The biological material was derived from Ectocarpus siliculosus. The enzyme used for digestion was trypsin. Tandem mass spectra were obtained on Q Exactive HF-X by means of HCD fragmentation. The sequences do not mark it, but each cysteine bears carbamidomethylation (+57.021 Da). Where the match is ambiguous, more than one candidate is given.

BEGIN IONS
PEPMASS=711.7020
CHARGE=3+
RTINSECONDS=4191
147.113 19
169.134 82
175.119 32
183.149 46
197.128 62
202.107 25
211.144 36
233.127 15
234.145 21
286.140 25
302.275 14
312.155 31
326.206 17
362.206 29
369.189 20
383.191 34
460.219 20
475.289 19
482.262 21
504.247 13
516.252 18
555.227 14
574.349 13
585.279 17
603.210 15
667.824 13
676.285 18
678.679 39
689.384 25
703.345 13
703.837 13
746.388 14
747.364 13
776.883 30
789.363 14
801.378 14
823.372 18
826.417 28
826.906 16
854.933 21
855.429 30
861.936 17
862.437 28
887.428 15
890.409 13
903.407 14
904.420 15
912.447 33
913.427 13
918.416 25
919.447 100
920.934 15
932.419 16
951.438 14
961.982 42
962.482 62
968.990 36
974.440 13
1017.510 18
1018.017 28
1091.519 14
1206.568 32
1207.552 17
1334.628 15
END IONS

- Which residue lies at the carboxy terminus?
  Lysine, i.e. K.

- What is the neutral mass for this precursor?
  2132.084 Da = 3 × (m/z − 1.00728).

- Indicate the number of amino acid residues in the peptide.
  Number of residues: 20.

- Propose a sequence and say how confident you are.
  #1 VPVDAVFAKDECIDVLGASK (0.99)

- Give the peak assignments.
  147.113 y(1); 169.134 a(2); 197.128 b(2); 234.145 y(2); 286.140 int(VDA); 312.155 int(PVD); 362.206 y(4); 383.191 int(PVDA); 475.289 y(5); 482.262 b(5); 574.349 y(6); 667.824 y(12)^2+; 678.679 y(19)^3+; 689.384 y(7); 703.345 y(13)^2+; 776.883 y(14)^2+; 826.417 y(15)^2+; 861.936 y(16)^2+; 862.437 y(16)^2+ isotope; 919.447 y(17)^2+; 962.482 y(9); 968.990 y(18)^2+; 1017.510 y(19)^2+; 1018.017 y(19)^2+ isotope; 1091.519 y(10); 1206.568 y(11)